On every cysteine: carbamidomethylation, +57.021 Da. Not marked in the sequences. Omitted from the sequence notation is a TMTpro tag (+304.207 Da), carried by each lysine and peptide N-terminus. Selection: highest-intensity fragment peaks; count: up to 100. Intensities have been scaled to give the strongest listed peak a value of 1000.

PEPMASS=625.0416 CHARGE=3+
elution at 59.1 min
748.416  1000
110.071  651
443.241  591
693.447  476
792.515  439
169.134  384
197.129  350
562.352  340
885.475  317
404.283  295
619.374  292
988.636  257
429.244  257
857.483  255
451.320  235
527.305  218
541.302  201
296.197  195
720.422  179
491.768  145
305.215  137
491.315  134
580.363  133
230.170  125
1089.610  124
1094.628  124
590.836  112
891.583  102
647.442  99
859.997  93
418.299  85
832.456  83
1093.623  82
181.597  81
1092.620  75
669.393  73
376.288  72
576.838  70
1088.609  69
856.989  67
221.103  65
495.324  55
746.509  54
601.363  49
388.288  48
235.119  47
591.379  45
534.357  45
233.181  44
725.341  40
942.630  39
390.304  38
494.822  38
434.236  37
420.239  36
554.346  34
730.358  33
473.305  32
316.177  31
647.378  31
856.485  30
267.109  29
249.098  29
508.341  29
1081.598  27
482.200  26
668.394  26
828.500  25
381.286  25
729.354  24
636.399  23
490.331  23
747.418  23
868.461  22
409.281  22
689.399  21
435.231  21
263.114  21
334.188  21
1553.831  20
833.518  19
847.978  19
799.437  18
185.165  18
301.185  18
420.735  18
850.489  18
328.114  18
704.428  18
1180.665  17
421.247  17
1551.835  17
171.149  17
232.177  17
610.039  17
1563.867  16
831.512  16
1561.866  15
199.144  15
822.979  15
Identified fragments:
y1: 451.320
y2: 580.363
y3: 693.447
y4: 792.515
y5: 891.583
y6: 988.636
y6^2: 494.822
b1: 404.283
b2: 491.315
b3: 619.374
b4: 748.416
b5: 885.475
b5^2: 443.241
b6^2: 491.768
b7: 1081.598
b7^2: 541.302
b8: 1180.665
b8^2: 590.836
b9^2: 647.378
y2-18: 562.352
y7-18^2: 554.346
b2-18: 473.305
b3-18: 601.363
b5-18^2: 434.236
a1: 376.288
a3: 591.379
a4: 720.422
a5: 857.483
internal PV-28: 169.134
internal VV-28: 171.149
internal PV: 197.129
internal VV: 199.144
internal HP: 235.119
internal EH-18: 249.098
internal EH: 267.109
internal PVV: 296.197
internal HPV: 334.188
internal PVVL: 409.281
internal SQEH: 482.200
imm. H: 110.071
tag ion: 305.215
Peptide call: VSQEHPVVLT(+27.99)K 0.90
Mods: formylation on T10 | Monoisotopic mass: 1872.0966 Da | Precursor error: +3.4 ppm | Explained intensity: 73% | Cleavages seen: 10 of 10 | From protein: Carbamoyl-phosphate synthase [ammonia], mitochondrial (Cps1, Q8C196) | Location: 1158-1168 | Precursor neutral mass: 1872.103 Da

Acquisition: Organism: Mus musculus. Sample details: material: liver; mixed channels: liver from 8 mouse strains (129S1/SvImJ, A/J, C57BL/6J, CAST/EiJ, NOD/ShiLtJ, NZO/HlLtJ, PWK/PhJ, WSB/EiJ). The digest was prepared with trypsin. Setup: Orbitrap Eclipse, HCD.